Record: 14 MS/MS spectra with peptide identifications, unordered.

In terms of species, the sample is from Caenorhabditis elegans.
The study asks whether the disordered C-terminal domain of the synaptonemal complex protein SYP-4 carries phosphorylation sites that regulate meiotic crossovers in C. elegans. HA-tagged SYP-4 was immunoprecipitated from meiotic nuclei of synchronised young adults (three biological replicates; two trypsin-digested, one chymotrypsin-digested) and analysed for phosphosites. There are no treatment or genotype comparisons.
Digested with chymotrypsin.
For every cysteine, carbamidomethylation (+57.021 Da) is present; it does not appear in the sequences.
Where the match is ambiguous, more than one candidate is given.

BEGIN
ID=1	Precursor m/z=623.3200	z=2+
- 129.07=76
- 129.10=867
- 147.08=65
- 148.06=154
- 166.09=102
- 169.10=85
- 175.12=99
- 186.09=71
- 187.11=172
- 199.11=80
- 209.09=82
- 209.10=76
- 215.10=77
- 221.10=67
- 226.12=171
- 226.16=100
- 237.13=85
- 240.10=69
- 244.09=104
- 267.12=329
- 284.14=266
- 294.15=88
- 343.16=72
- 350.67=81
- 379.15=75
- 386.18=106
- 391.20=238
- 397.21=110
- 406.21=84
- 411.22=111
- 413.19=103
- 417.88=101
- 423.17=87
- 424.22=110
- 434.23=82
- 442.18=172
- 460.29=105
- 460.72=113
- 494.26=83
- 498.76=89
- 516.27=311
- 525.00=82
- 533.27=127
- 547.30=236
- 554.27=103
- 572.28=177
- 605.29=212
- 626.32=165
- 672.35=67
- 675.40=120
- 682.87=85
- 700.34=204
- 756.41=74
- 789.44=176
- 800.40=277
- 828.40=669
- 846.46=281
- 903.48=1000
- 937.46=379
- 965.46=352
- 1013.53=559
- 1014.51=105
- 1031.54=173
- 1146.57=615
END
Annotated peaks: 166.09 is y1 +F | 294.15 is y3 +GA | 391.20 is y4 +P | 547.30 is y5 +R | 675.40 is y6 +K | 789.44 is y7 +N | 846.46 is y8 +G | 903.48 is y9 +G | 1031.54 is y10 +Q | 516.27 is y10^2 | 1146.57 is y11 +D | 215.10 is b2 +VD | 343.16 is b3 +Q | 1014.51 is y10-NH3 | 187.11 is a2 | 226.12 is PGA internal
Suggested sequence: VDQGGNKRPGAF
Confidence: high, 99%
Mods: none
Calculated mass: 1244.6262 Da
Precursor mass error: -0.6 ppm
Intensity explained: 33%
Bonds covered: 10 of 11
Species: Caenorhabditis elegans
Observed mass: 1244.625 Da

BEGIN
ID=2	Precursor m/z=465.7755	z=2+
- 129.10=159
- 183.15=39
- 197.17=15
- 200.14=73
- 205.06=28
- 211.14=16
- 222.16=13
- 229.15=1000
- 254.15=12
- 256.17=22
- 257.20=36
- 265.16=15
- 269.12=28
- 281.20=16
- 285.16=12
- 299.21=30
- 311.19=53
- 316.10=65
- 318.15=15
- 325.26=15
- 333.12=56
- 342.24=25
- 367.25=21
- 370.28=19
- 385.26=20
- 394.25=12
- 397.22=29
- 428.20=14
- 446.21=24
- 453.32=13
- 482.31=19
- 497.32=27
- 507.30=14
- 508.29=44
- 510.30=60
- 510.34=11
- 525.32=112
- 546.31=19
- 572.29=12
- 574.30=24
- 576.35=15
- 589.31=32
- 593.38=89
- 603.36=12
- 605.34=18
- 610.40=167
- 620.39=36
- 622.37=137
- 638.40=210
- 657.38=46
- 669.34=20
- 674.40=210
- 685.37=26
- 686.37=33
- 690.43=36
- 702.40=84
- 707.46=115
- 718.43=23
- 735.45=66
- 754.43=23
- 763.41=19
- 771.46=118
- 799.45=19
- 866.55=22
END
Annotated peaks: 229.15 is y2 +PL | 342.24 is y3 +L | 257.20 is b2 +KK | 385.26 is b3 +Q | 589.31 is b5 +GM[+15.9949] | 702.40 is b6 +L | 799.45 is b7 +P | 211.14 is y2-H2O | 367.25 is b3-H2O | 525.32 is b5-CH4SO | 572.29 is b5-NH3 | 638.40 is b6-CH4SO | 685.37 is b6-NH3 | 735.45 is b7-CH4SO | 674.40 is a6 | 771.46 is a7 | 318.15 is GM[+15.9949]L internal | 333.12 is QGM[+15.9949] internal | 446.21 is QGM[+15.9949]L internal
Suggested sequence: KKQGM[+15.9949]LPL
Confidence: high, 99%
Mods: oxidation on M5
Calculated mass: 929.5368 Da
Precursor mass error: -0.4 ppm
Intensity explained: 55%
Bonds covered: 5 of 7
Species: Caenorhabditis elegans
Observed mass: 929.536 Da

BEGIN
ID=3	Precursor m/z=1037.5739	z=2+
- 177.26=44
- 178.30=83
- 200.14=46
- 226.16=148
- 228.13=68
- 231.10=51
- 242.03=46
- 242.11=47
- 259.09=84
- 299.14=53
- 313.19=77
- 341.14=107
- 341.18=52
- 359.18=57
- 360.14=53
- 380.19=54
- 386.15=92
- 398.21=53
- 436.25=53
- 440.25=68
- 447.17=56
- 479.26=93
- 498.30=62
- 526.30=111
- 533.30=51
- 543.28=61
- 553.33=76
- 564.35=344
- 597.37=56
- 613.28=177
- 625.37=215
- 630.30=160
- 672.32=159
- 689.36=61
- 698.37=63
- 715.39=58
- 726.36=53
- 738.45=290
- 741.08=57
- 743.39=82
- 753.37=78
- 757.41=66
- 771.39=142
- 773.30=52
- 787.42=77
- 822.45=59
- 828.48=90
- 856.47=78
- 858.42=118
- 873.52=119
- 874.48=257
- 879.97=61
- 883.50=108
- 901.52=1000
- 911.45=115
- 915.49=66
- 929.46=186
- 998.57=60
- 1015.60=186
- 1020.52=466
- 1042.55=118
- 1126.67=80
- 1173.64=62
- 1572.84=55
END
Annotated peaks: 1173.64 is y11 | 526.30 is b6 | 625.37 is b7 +V | 738.45 is b8 +L | 901.52 is b9 +Y | 998.57 is b10 +P | 1126.67 is b11 +K | 1572.84 is b15 | 879.97 is b17^2 +VS | 915.49 is b18^2 +A | 883.50 is b9-H2O | 498.30 is a6 | 597.37 is a7 | 873.52 is a9 | 242.11 is PGS internal | 299.14 is GPGS internal | 313.19 is PKS internal | 341.18 is PGSV internal | 360.14 is TEE internal | 440.25 is PGSVV internal | 447.17 is STEE internal | 543.28 is PKSTE internal | 553.33 is PGSVVL internal | 672.32 is PKSTEE internal
Suggested sequence: KGPGSVVLYPKSTEEVSAIL
Confidence: fairly high, 90%
Mods: none
Calculated mass: 2073.1358 Da
Precursor mass error: -1.2 ppm
Intensity explained: 42%
Bonds covered: 9 of 19
Species: Caenorhabditis elegans
Observed mass: 2073.133 Da

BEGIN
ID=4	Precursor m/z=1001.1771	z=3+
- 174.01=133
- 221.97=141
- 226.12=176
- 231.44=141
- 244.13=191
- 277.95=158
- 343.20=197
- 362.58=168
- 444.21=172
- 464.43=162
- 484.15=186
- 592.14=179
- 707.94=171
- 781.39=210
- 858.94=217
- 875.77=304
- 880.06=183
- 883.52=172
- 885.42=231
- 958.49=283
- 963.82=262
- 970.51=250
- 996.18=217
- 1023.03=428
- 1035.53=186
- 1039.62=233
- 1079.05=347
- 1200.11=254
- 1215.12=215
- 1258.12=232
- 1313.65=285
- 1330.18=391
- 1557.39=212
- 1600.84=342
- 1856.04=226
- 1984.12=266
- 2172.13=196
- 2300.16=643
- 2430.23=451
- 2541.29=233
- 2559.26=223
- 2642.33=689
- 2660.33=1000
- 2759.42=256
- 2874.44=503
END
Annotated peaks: 1600.84 is y13 | 2172.13 is y18 | 2300.16 is y19 +K | 1215.12 is y20^2 +E | 1330.18 is y22^2 +TE | 244.13 is b2 +KD | 343.20 is b3 +V | 958.49 is b8 | 2541.29 is y21-NH3 | 2642.33 is y22-NH3 | 226.12 is b2-H2O
Suggested sequence: KDVTEEKQKAEDNKRREAIEQDQTL
Confidence: fairly high, 90%
Mods: none
Calculated mass: 3000.5112 Da
Precursor mass error: -0.6 ppm
Intensity explained: 29%
Bonds covered: 7 of 24
Species: Caenorhabditis elegans
Observed mass: 3000.509 Da

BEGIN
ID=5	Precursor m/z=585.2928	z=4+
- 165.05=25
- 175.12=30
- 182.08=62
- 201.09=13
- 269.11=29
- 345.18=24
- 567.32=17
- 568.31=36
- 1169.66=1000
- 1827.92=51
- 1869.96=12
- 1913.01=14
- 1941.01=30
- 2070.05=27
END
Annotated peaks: 182.08 is y1 +Y | 269.11 is y2 +S | 201.09 is b2 +AE | 1827.92 is b16 | 1941.01 is b17 +L | 2070.05 is b18 +E | 1913.01 is a17
Suggested sequence: AEDDKKVKDKAEARNELESY
Confidence: fairly high, 90%
Mods: none
Calculated mass: 2337.1448 Da
Precursor mass error: -1.2 ppm
Intensity explained: 16%
Bonds covered: 5 of 19
Species: Caenorhabditis elegans
Observed mass: 2337.142 Da

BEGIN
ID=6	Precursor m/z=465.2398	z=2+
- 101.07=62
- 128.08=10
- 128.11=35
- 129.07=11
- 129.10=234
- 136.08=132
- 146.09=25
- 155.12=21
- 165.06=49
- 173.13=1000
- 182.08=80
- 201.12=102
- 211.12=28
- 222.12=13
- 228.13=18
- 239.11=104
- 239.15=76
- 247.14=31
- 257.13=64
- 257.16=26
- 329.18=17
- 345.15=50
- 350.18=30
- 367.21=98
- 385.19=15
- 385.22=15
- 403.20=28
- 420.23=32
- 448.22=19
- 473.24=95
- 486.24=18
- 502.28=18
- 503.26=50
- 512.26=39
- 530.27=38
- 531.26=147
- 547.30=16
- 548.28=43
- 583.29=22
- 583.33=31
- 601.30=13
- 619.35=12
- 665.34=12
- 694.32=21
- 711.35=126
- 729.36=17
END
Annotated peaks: 182.08 is y1 +Y | 345.15 is y2 +Y | 473.24 is y3 +K | 601.30 is y4 +Q | 729.36 is y5 +Q | 201.12 is b2 +TV | 329.18 is b3 +Q | 583.29 is y4-H2O | 173.13 is a2 | 228.13 is VQ internal | 257.13 is QQ internal | 257.16 is QK internal | 385.22 is QQK internal | 420.23 is QKY internal | 548.28 is QQKY internal | 101.07 is Q immonium | 136.08 is Y immonium
Suggested sequence: TVQQKYY
Confidence: high, 99%
Mods: none
Calculated mass: 928.4654 Da
Precursor mass error: -0.4 ppm
Intensity explained: 57%
Bonds covered: 5 of 6
Species: Caenorhabditis elegans
Observed mass: 928.465 Da

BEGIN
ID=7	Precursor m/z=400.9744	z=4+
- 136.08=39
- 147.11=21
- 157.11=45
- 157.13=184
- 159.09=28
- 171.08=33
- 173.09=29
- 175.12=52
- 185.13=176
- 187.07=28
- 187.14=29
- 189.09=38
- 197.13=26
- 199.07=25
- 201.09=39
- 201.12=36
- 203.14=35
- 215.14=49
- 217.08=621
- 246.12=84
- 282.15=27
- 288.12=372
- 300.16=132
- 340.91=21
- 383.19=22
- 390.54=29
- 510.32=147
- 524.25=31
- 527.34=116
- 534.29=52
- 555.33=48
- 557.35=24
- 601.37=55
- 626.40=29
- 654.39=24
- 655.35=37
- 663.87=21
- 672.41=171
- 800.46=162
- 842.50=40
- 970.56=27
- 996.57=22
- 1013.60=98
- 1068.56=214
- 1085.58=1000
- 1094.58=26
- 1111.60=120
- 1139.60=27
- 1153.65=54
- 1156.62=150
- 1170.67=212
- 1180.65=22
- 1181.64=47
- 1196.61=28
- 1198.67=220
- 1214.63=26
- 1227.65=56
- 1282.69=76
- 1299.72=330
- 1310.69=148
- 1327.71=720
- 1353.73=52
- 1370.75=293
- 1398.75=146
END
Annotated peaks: 203.14 is y2 +AL | 557.35 is b5 | 842.50 is b7 +ER | 970.56 is b8 +Q | 1085.58 is b9 +D | 1198.67 is b10 +L | 1327.71 is b11 +E | 1398.75 is b12 +A | 185.13 is y2-H2O | 1068.56 is b9-NH3 | 534.29 is b9-H2O^2 | 1180.65 is b10-H2O | 1181.64 is b10-NH3 | 1310.69 is b11-NH3 | 655.35 is b11-H2O^2 | 1170.67 is a10 | 1299.72 is a11 | 1370.75 is a12
Suggested sequence: RKGSKERQDLEAAL
Confidence: high, 99%
Mods: none
Calculated mass: 1599.8693 Da
Precursor mass error: -0.5 ppm
Intensity explained: 51%
Bonds covered: 7 of 13
Species: Caenorhabditis elegans
Observed mass: 1599.868 Da

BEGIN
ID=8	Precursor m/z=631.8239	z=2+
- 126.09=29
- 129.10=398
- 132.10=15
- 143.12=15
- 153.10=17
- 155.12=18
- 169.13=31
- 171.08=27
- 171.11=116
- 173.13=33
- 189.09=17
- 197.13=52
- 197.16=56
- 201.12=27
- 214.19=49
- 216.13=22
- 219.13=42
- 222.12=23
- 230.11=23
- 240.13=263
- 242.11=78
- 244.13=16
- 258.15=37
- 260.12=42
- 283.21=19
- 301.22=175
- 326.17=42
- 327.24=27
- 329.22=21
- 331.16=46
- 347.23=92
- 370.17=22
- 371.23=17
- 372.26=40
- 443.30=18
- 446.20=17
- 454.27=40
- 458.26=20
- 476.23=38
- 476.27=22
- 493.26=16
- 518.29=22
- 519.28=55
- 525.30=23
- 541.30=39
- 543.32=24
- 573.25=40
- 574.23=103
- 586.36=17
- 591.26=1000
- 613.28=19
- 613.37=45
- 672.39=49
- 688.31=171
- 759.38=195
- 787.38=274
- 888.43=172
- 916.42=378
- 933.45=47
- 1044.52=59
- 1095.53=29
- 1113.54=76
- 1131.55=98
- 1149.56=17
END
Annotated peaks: 132.10 is y1 +L | 219.13 is y2 +S | 347.23 is y3 +K | 476.27 is y4 +E | 672.39 is y6 +PV | 476.23 is b4 | 591.26 is b5 +D | 688.31 is b6 +P | 787.38 is b7 +V | 916.42 is b8 +E | 1044.52 is b9 +K | 1131.55 is b10 +S | 201.12 is y2-H2O | 329.22 is y3-H2O | 458.26 is y4-H2O | 573.25 is b5-H2O | 574.23 is b5-NH3 | 1113.54 is b10-H2O | 759.38 is a7 | 888.43 is a8 | 169.13 is PV-CO internal | 171.08 is ST-H2O internal | 189.09 is ST internal | 197.13 is PV internal | 216.13 is KS internal | 240.13 is EK-H2O internal | 258.15 is EK internal | 326.17 is PVE internal | 454.27 is PVEK internal | 541.30 is PVEKS internal
Suggested sequence: RSTMDPVEKSL
Confidence: high, 99%
Mods: none
Calculated mass: 1261.6336 Da
Precursor mass error: -0.3 ppm
Intensity explained: 68%
Bonds covered: 7 of 10
Species: Caenorhabditis elegans
Observed mass: 1261.633 Da

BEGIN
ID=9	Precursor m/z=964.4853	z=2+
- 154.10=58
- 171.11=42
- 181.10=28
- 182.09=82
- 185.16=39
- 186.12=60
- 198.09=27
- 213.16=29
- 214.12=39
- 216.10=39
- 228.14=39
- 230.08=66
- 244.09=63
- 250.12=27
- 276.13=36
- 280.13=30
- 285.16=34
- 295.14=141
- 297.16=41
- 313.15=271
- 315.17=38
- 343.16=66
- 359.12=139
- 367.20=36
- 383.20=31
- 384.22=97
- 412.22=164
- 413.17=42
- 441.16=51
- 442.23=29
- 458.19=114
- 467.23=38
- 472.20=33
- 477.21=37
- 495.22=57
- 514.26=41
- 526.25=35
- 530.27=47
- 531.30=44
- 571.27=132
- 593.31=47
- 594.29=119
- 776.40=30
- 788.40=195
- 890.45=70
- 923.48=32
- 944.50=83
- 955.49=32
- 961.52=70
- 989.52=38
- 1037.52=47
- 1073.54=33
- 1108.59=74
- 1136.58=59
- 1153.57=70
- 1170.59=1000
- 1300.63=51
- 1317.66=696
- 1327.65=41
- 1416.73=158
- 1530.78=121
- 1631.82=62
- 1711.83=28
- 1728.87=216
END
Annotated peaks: 594.29 is y5 | 788.40 is y7 +PP | 944.50 is y8 +R | 1073.54 is y9 +E | 1170.59 is y10 +P | 1317.66 is y11 +F | 1416.73 is y12 +V | 1530.78 is y13 +N | 1631.82 is y14 +T | 1728.87 is y15 +P | 297.16 is b3 +QAP | 1153.57 is y10-NH3 | 1300.63 is y11-NH3 | 182.09 is b2-H2O | 280.13 is b3-NH3 | 495.22 is b5-NH3 | 593.31 is b6-H2O | 955.49 is p-H2O^2 | 186.12 is NV-CO internal | 198.09 is TN-H2O internal | 214.12 is NV internal | 216.10 is TN internal | 295.14 is PTN-H2O internal | 313.15 is PTN internal | 315.17 is TNV internal | 383.20 is PER internal | 412.22 is PTNV internal | 530.27 is FPER internal
Suggested sequence: QAPTNVFPERPPAQNVY
Confidence: high, 99%
Mods: none
Calculated mass: 1926.9588 Da
Precursor mass error: -1.4 ppm
Intensity explained: 68%
Bonds covered: 10 of 16
Species: Caenorhabditis elegans
Observed mass: 1926.956 Da

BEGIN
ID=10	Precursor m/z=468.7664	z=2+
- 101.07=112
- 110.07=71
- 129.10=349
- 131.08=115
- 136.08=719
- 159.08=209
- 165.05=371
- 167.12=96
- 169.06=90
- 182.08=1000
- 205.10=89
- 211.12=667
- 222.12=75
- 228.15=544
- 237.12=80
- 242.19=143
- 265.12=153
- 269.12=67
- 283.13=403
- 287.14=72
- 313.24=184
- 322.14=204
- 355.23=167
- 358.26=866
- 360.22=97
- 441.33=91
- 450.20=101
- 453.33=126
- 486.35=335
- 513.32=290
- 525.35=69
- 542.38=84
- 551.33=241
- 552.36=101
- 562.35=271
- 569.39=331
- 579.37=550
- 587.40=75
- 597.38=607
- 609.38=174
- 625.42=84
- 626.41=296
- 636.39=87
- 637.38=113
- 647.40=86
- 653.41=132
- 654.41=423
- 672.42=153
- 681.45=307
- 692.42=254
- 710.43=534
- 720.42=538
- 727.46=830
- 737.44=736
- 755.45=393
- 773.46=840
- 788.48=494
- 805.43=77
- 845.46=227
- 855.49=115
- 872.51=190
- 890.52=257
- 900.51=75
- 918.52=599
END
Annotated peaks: 182.08 is y1 +Y | 283.13 is y2 +T | 228.15 is b2 +AR | 597.38 is b5 +LKQ | 654.41 is b6 +G | 755.45 is b7 +T | 265.12 is y2-H2O | 322.14 is y3-H2O | 450.20 is y4-H2O | 211.12 is b2-NH3 | 579.37 is b5-H2O | 636.39 is b6-H2O | 637.38 is b6-NH3 | 737.44 is b7-H2O | 313.24 is a3 | 569.39 is a5 | 626.41 is a6 | 727.46 is a7 | 269.12 is QGT-H2O internal | 287.14 is QGT internal | 101.07 is Q immonium | 136.08 is Y immonium
Suggested sequence: ARLKQGTY
Confidence: high, 99%
Mods: none
Calculated mass: 935.5189 Da
Precursor mass error: -0.7 ppm
Intensity explained: 47%
Bonds covered: 4 of 7
Species: Caenorhabditis elegans
Observed mass: 935.518 Da

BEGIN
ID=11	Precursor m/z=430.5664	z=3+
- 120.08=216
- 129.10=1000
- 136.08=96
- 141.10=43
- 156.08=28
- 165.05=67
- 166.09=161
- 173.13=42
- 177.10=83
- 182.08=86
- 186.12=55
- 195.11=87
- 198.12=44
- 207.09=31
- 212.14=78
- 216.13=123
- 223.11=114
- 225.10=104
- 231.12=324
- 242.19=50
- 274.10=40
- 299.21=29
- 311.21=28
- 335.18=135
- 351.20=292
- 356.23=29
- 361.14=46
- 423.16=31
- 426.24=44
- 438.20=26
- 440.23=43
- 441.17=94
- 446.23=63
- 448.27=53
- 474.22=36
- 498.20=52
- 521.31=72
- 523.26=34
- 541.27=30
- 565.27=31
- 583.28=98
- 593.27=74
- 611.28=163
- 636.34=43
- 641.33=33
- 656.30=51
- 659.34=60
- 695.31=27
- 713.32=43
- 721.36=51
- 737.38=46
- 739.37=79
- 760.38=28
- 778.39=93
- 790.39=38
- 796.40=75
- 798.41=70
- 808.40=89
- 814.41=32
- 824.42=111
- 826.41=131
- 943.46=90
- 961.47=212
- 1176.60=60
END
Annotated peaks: 166.09 is y1 +F | 223.11 is y2 +G | 351.20 is y3 +K | 521.31 is y5 +GL | 636.34 is y6 +D | 737.38 is y7 +T | 824.42 is y8 +S | 961.47 is y9 +H | 1176.60 is y11 +SK | 826.41 is b8 | 943.46 is y9-H2O | 311.21 is b3-H2O | 448.27 is b4-H2O | 808.40 is b8-H2O | 173.13 is a2 | 798.41 is a8 | 274.10 is TDG internal | 299.21 is GLK internal | 356.23 is GLKG internal | 361.14 is STDG internal | 440.23 is SKHS internal | 441.17 is HSTD internal | 120.08 is F immonium
Suggested sequence: ISKHSTDGLKGF
Confidence: high, 99%
Mods: none
Calculated mass: 1288.6776 Da
Precursor mass error: -0.1 ppm
Intensity explained: 36%
Bonds covered: 10 of 11
Species: Caenorhabditis elegans
Observed mass: 1288.677 Da

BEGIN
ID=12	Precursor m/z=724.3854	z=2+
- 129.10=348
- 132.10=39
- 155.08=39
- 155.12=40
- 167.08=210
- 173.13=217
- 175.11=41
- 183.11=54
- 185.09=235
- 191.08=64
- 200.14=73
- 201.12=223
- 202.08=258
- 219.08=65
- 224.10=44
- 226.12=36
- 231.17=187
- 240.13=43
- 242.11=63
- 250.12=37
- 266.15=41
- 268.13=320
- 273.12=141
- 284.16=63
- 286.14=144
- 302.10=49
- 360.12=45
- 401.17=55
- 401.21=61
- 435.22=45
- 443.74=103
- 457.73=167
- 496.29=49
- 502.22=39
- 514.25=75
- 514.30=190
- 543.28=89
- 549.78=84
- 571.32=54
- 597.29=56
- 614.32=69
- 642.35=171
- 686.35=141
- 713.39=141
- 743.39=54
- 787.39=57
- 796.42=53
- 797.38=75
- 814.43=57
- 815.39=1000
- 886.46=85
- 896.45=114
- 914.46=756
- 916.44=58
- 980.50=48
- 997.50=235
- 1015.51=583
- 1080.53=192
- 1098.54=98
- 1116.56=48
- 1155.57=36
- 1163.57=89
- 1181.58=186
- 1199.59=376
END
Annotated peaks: 132.10 is y1 +L | 231.17 is y2 +V | 202.08 is b2 +SN | 273.12 is b3 +A | 401.21 is b4 +K | 514.30 is b5 +L | 571.32 is b6 +G | 686.35 is b7 +D | 815.39 is b8 +E | 914.46 is b9 +V | 457.73 is b9^2 | 1015.51 is b10 +T | 1116.56 is b11 +T | 496.29 is b5-H2O | 797.38 is b8-H2O | 896.45 is b9-H2O | 997.50 is b10-H2O | 1098.54 is b11-H2O | 549.78 is b11-H2O^2 | 1199.59 is b12-H2O | 787.39 is a8 | 886.46 is a9 | 173.13 is VT-CO internal | 183.11 is VT-H2O internal | 200.14 is AK internal | 201.12 is VT internal | 286.14 is LGD internal | 302.10 is GDE internal | 401.17 is GDEV internal
Suggested sequence: SNAKLGDEVTTTVL
Confidence: high, 99%
Mods: none
Calculated mass: 1446.7566 Da
Precursor mass error: -0.2 ppm
Intensity explained: 63%
Bonds covered: 12 of 13
Species: Caenorhabditis elegans
Observed mass: 1446.756 Da

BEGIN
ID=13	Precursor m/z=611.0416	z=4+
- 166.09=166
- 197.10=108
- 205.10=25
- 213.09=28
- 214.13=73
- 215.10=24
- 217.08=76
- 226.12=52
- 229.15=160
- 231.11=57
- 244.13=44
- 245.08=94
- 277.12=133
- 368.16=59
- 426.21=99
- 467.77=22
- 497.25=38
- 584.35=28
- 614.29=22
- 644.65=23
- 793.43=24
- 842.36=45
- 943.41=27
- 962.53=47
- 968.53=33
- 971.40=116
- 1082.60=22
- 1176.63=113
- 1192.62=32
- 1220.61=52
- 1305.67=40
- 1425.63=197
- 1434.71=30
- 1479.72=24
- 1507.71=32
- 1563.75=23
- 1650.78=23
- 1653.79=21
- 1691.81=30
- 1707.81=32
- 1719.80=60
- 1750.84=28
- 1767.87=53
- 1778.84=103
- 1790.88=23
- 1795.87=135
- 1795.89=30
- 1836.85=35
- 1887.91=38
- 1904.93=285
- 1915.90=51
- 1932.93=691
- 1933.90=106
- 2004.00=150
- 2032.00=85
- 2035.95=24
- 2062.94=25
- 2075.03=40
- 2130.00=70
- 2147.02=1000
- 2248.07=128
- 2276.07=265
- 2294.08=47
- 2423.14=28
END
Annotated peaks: 166.09 is y1 +F | 214.13 is b2 +GR | 426.21 is b4 +PD | 497.25 is b5 +A | 842.36 is b8 +TDE | 971.40 is b9 +E | 1653.79 is b15 | 1795.87 is b17 +AA | 1932.93 is b18 +H | 2032.00 is b19 +V | 2147.02 is b20 +D | 2276.07 is b21 +E | 277.12 is y2-H2O | 197.10 is b2-NH3 | 205.10 is b4-NH3^2 | 1707.81 is b16-NH3 | 1778.84 is b17-NH3 | 1915.90 is b18-NH3 | 2130.00 is b20-NH3 | 943.41 is a9 | 1767.87 is a17 | 1904.93 is a18 | 2004.00 is a19 | 2248.07 is a21 | 213.09 is PD internal | 215.10 is VD internal | 217.08 is TD internal | 245.08 is DE internal
Suggested sequence: GRPDATDEEVREAARAAHVDEF
Confidence: high, 99%
Mods: none
Calculated mass: 2440.1367 Da
Precursor mass error: +0.2 ppm
Intensity explained: 71%
Bonds covered: 11 of 21
Species: Caenorhabditis elegans
Observed mass: 2440.137 Da

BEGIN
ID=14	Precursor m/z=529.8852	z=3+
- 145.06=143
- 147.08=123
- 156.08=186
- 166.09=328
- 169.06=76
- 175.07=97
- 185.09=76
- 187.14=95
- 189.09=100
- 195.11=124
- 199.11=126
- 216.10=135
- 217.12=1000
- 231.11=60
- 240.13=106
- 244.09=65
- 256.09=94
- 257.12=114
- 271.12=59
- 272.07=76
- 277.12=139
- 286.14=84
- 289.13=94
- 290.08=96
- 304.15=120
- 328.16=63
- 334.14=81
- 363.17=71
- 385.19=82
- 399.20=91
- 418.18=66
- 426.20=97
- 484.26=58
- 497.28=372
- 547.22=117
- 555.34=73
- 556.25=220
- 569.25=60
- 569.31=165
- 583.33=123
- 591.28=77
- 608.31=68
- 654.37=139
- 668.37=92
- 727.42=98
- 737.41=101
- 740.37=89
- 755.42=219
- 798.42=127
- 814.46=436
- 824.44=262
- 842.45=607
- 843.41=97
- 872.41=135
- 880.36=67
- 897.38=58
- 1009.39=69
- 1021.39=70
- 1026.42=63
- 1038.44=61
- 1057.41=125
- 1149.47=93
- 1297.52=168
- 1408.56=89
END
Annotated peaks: 166.09 is y1 +F | 608.31 is y5 | 897.38 is y7 +CE | 1026.42 is y8 +E | 145.06 is b2 +GS | 277.12 is y2-NH3 | 334.14 is y3-NH3 | 591.28 is y5-NH3 | 880.36 is y7-NH3 | 1009.39 is y8-NH3 | 569.25 is y9-NH3^2 | 1297.52 is y10-NH3 | 256.09 is b3-H2O
Suggested sequence: GSECKECEKEGQF
Confidence: fairly high, 90%
Mods: only the fixed ones
Calculated mass: 1586.6341 Da
Precursor mass error: -0.2 ppm
Intensity explained: 16%
Bonds covered: 5 of 12
Observed mass: 1586.634 Da